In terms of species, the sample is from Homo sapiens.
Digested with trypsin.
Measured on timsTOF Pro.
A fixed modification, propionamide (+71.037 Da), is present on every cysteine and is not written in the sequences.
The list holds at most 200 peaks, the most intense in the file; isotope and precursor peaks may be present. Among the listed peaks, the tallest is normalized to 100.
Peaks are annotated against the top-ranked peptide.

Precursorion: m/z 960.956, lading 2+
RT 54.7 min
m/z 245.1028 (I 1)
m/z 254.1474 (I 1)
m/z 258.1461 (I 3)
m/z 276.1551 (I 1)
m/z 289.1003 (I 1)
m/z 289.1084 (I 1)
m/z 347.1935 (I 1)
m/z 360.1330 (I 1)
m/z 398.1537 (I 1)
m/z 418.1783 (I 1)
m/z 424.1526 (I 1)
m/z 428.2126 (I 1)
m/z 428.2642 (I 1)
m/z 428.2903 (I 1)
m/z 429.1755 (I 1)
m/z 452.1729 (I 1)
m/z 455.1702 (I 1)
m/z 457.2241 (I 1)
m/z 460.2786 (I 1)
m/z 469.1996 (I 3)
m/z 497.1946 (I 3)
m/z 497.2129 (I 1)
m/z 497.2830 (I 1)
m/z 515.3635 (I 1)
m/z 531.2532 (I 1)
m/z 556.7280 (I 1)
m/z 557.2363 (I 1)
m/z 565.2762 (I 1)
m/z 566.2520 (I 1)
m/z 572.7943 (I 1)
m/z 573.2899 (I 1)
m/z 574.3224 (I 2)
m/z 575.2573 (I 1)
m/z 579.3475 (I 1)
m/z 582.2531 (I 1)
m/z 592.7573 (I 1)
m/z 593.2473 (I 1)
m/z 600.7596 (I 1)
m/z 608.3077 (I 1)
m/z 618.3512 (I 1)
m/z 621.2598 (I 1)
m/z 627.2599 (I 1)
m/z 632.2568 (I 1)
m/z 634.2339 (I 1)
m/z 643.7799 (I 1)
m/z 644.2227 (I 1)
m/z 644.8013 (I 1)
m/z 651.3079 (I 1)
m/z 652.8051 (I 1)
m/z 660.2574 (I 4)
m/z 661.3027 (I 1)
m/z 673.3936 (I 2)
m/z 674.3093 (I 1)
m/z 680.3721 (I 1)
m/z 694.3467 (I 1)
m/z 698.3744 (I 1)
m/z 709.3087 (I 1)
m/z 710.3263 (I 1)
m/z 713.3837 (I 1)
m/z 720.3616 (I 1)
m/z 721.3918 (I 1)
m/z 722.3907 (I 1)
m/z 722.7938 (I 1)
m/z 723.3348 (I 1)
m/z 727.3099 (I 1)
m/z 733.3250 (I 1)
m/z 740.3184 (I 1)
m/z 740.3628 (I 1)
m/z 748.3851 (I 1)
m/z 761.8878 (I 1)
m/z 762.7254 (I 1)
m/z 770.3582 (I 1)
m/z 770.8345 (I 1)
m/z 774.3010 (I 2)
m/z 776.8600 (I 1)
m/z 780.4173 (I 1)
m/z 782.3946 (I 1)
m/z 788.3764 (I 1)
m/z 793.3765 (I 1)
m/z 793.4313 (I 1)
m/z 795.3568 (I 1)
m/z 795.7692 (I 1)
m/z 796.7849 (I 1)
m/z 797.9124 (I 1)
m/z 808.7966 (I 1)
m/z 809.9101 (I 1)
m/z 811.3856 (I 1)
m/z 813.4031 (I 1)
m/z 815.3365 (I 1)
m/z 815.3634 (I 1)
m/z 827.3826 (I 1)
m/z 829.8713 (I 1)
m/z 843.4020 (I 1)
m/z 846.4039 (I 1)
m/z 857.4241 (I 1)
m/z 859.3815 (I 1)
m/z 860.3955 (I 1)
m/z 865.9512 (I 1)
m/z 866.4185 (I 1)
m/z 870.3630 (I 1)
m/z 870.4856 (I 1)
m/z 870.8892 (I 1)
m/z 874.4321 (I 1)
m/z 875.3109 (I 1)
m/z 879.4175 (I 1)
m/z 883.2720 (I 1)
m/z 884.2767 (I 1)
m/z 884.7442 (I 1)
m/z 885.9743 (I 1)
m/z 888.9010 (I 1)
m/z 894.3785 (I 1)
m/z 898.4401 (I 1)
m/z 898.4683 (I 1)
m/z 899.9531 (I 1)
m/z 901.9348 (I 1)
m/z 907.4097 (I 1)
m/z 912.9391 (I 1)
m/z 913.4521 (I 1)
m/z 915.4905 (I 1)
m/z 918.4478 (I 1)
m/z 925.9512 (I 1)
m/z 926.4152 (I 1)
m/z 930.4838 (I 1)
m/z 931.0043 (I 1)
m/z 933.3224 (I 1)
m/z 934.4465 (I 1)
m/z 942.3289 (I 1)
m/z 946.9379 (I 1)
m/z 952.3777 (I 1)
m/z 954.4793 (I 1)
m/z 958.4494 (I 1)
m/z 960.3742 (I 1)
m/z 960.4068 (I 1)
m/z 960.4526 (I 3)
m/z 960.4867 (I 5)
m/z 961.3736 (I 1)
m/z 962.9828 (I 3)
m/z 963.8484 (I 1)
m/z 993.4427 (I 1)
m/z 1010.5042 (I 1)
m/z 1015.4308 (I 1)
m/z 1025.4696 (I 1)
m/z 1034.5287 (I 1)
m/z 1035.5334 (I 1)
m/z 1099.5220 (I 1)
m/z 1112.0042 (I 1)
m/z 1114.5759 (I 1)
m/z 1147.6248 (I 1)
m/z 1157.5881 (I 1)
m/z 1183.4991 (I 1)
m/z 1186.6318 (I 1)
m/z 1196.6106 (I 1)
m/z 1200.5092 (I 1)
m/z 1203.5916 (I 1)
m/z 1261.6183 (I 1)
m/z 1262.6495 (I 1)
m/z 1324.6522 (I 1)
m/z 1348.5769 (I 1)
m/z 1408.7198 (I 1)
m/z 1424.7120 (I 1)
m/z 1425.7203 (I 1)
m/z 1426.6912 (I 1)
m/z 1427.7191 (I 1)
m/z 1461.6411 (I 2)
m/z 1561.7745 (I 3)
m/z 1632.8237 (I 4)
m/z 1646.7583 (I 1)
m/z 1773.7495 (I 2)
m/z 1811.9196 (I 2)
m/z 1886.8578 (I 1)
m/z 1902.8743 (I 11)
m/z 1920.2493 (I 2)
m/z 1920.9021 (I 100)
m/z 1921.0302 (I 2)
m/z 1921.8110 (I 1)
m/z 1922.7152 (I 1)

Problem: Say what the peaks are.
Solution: y2 +EK = 276.1551, y3 +A = 347.1935, y4 +L = 460.2786, y5 +N = 574.3224, y6 +F = 721.3918, y9 +QNA = 1034.5287, y10 +L = 1147.6248, y12 +YN = 1424.7120, y13 +H = 1561.7745, y14 +A = 1632.8237, b2 +CN = 289.1003, b3 +A = 360.1330, b4 +H = 497.1946, b5 +Y = 660.2574, b6 +N = 774.3010, b8 +LQ = 1015.4308, b10 +NA = 1200.5092, b10++ = 600.7596, b11++ +F = 674.3093, b12 +N = 1461.6411, y2-H2O = 258.1461, b7-NH3 = 870.3630, b9-NH3++ = 556.7280, b10-NH3 = 1183.4991, a4 = 469.1996, p = 1920.9021, y12 isotope = 1425.7203

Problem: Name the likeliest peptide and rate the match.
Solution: CNAHYNLQNAFNLAEK
Probability correct: 0.99

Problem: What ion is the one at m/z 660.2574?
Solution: m/z 660.2574 corresponds to b5, i.e. the first 5 residues (CNAHY), charge 1+.